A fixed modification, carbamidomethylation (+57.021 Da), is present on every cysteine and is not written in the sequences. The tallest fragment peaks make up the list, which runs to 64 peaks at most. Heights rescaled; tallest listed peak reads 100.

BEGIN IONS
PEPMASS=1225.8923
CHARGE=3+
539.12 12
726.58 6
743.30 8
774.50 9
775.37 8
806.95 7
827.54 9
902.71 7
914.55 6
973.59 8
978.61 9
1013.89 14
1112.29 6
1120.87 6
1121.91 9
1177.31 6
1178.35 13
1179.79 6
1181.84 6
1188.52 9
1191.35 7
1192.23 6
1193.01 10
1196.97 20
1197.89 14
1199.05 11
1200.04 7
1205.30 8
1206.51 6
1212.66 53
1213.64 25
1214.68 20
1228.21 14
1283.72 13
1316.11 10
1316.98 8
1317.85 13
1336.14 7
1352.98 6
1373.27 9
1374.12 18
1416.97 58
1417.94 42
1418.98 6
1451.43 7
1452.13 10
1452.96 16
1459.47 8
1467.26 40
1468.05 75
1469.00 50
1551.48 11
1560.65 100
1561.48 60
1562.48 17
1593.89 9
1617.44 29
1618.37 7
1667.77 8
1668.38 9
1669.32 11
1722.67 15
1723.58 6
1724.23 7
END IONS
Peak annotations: -
Best match: no peptide assigned

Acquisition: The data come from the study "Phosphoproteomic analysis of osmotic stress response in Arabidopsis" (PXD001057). organism=Arabidopsis thaliana. Sample details: strain: Columbia-0; genotype: wild type; time: 10 d growth, 5 min treatment; medium: modified Murashige and Skoog liquid medium with 1% sucrose; extract: soluble fraction, phosphopeptides enriched by TiO2; fraction: SCX fraction 8. Tandem mass spectra were obtained on LTQ Orbitrap. Fragment m/z values are accurate only to about 0.5.